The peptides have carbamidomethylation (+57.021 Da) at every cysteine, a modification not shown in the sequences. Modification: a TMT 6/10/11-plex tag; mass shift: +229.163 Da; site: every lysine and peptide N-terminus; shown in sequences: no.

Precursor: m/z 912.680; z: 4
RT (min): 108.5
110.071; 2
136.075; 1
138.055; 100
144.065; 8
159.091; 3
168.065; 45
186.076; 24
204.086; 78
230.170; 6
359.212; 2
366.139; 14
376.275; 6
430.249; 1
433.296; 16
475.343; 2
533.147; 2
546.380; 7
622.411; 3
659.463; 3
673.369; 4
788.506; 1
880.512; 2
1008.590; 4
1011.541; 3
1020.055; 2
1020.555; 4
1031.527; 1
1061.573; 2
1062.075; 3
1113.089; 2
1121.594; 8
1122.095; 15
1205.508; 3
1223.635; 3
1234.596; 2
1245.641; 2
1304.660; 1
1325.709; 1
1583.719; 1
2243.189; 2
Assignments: 136.08 [imm(Y)], 138.06 [HexNAc fragment], 144.07 [HexNAc fragment], 168.07 [HexNAc-2H2O], 186.08 [HexNAc-H2O], 204.09 [HexNAc], 230.17 [tag ion], 359.21 [b1+], 366.14 [HexHexNAc], 376.28 [y1+], 430.25 [b2+], 433.30 [y2+], 546.38 [y3+], 659.46 [y4+], 788.51 [y5+], 1008.59 [y7+], 1020.06 [Y0++], 1020.56 [Y0++ 13C], 1031.53 [b8+], 1121.59 [Y1++], 1122.10 [Y1++ 13C], 1325.71 [y10+]
First choice: EAGNITTDGYEILGK with an N-glycan of about 1607 Da, composition not settled, taking the precursor as the M+2 isotope peak (prob. 90%)

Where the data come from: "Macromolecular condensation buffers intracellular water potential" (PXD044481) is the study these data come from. The analysed material came from Mus musculus. Sample conditions: material: primary lung fibroblasts; tmt channels: control, hypoosmotic, hyperosmotic, low temperature, high temperature (duplicates) mixed in one run. The proteins underwent trypsin digestion. For these measurements the instrument was Q Exactive and fragmentation was done by HCD.